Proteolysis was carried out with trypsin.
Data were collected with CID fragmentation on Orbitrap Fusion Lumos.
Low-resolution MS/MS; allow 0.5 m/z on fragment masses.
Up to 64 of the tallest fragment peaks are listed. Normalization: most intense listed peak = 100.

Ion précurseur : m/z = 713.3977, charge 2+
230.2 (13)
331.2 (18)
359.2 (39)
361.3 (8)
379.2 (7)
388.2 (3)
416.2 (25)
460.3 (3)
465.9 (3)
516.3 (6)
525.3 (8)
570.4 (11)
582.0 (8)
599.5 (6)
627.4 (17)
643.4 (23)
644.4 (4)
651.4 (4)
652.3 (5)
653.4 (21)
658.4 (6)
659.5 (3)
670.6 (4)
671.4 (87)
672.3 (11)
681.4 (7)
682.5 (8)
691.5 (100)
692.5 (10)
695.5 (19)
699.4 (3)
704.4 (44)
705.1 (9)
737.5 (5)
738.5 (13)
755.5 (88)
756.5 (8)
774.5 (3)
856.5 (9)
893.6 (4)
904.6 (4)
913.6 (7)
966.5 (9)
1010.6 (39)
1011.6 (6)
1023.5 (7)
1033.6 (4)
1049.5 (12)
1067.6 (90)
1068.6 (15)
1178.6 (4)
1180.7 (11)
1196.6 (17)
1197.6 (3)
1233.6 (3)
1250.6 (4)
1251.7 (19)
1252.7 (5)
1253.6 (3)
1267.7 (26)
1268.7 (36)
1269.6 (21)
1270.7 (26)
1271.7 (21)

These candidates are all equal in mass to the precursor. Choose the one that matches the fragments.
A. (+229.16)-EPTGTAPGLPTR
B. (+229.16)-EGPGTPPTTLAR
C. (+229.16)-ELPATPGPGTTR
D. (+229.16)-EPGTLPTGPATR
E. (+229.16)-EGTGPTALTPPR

Candidate B. Matched b and y ions by option: 3 for A, 14 for B, 4 for C, 5 for D and 7 for E.

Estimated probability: 99%
Ions assigned: 331.2: a(1) | 359.2: y(3) or b(1) | 388.2: a(2) | 416.2: b(2) | 460.3: y(4) | 570.4: b(4) | 643.4: a(5) | 653.4: b(5)-H2O | 658.4: y(6) | 659.5: y(6) isotope | 671.4: b(5) | 672.3: b(5) isotope | 704.4: precursor-H2O^2 | 737.5: y(7)-H2O | 738.5: y(7)-NH3 | 755.5: y(7) | 756.5: y(7) isotope | 856.5: y(8) | 913.6: y(9) | 966.5: b(8) | 1010.6: y(10) | 1011.6: y(10) isotope | 1049.5: b(9)-H2O or y(11)-H2O | 1067.6: y(11) | 1068.6: y(11) isotope | 1180.7: b(10) | 1233.6: b(11)-H2O | 1251.7: b(11) | 1252.7: b(11) isotope